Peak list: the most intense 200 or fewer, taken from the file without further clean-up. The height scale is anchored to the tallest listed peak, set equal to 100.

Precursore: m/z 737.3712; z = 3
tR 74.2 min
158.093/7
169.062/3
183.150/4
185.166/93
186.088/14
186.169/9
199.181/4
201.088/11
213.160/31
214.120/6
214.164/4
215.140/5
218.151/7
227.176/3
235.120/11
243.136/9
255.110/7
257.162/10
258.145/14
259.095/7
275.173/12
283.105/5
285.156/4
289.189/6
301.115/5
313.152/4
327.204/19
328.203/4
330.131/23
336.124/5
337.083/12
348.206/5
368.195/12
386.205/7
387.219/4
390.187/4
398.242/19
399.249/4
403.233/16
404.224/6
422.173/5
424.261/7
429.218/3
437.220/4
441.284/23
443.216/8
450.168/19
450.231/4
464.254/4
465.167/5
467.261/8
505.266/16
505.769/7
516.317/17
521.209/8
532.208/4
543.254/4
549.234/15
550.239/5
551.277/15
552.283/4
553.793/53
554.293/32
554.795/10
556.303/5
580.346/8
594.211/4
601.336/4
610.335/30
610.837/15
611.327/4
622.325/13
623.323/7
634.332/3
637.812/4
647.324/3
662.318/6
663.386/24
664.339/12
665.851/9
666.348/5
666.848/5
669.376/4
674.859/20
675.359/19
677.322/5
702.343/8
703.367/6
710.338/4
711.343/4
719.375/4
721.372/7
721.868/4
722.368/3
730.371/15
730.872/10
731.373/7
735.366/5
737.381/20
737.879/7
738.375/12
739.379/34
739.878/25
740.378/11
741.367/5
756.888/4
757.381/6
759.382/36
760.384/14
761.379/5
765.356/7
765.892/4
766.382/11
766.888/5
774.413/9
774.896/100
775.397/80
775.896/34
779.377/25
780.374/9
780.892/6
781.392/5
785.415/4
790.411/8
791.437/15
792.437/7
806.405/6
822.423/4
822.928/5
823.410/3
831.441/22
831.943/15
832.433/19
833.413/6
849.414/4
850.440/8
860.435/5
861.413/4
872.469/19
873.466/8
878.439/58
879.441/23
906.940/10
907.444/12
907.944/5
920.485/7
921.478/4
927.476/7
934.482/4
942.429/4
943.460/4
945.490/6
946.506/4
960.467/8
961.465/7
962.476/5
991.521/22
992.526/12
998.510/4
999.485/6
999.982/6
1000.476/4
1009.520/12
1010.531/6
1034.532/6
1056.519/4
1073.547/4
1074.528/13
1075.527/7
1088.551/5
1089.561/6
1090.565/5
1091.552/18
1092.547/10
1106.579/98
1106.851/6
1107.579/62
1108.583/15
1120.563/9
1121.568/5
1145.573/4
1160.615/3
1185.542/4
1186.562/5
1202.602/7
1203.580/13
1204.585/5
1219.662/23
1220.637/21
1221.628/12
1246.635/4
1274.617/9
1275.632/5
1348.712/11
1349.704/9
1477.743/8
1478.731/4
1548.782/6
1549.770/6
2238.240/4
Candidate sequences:
#1 LVNAC(triox)LAEELPHIHAFEQK (confidence 90%)
Modifications: trioxidation on C5; Calculated mass: 2209.0838 Da; Precursor error: +3.6 ppm; Bond coverage: 14 of 18; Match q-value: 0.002; Organism: Homo sapiens; Observed mass: 2209.092 Da; Order not fixed by the main ion series: L1-V2, A15-E17, Q18-K19
Ions assigned: 275.173 y2, 622.325 y5, 759.382 y6, 872.469 y7, 1009.520 y8, 505.266 y8++, 1106.579 y9, 553.793 y9++, 1219.662 y10, 610.335 y10++, 1348.712 y11, 674.859 y11++, 1477.743 y12, 739.379 y12++, 1548.782 y13, 774.896 y13++, 831.441 y14++, 906.940 y15++, 999.485 y17++, 213.160 b2, 327.204 b3, 398.242 b4, 549.234 b5, 662.318 b6, 257.162 y2-H2O, 258.145 y2-NH3, 386.205 y3-H2O, 741.367 y6-H2O, 991.521 y8-H2O, 1089.561 y9-NH3, 601.336 y10-H2O++, 665.851 y11-H2O++, 730.371 y12-H2O++, 765.892 y13-H2O++, 766.382 y13-NH3++, 822.928 y14-NH3++, 532.208 b5-NH3, 185.166 a2, 158.093 internal-NA-CO, 186.088 internal-NA, 201.088 internal-AE, 214.120 internal-VN, 215.140 internal-EL-CO, 235.120 internal-PH, 243.136 internal-EL, 259.095 internal-EE, 285.156 internal-VNA, 330.131 internal-AEE, 336.124 internal-AC(triox)L, 337.083 internal-NAC(triox), 348.206 internal-LPH, 443.216 internal-LAEE, 450.168 internal-NAC(triox)L, 465.167 internal-C(triox)LAE, 556.303 internal-PHIHA, 703.367 internal-PHIHAF, 186.169 a2 M+1, 214.164 b2 M+1, 399.249 b4 M+1, 505.769 y8++ M+1, 550.239 b5 M+1, 554.293 y9++ M+1, 554.795 y9++ M+2, 610.837 y10++ M+1, 623.323 y5 M+1, 666.348 y11-H2O++ M+1, 666.848 y11-H2O++ M+2, 675.359 y11++ M+1, 730.872 y12-H2O++ M+1, 731.373 y12-H2O++ M+2, 739.878 y12++ M+1, 740.378 y12++ M+2, 760.384 y6 M+1, 766.888 y13-NH3++ M+1, 775.397 y13++ M+1, 775.896 y13++ M+2, 831.943 y14++ M+1, 873.466 y7 M+1, 907.444 y15++ M+1, 907.944 y15++ M+2, 992.526 y8-H2O M+1, 999.982 y17++ M+1, 1000.476 y17++ M+2, 1010.531 y8 M+1, 1090.565 y9-NH3 M+1, 1107.579 y9 M+1, 1108.583 y9 M+2, 1349.704 y11 M+1

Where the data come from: Species: Homo sapiens. Anti-Flag immunoprecipitation of overexpressed Flag-RIPK1 from HEK293T cells, SDS-PAGE, gel band excision, reduction/alkylation, in-gel trypsin digestion; nanoLC (EASY-nLC 1000, C18, 60 min) on Orbitrap Fusion, data-dependent acquisition. Conditions of this sample: strain: HEK293T; material: cells; genotype: overexpression of Flag-tagged human RIPK1; treatment: anti-Flag pull-down of Flag-RIPK1; extract: anti-Flag immunoprecipitate, in-gel tryptic digest. The protein sample was treated with trypsin for digestion. Instrument used: Orbitrap Fusion. Fragmentation used: HCD.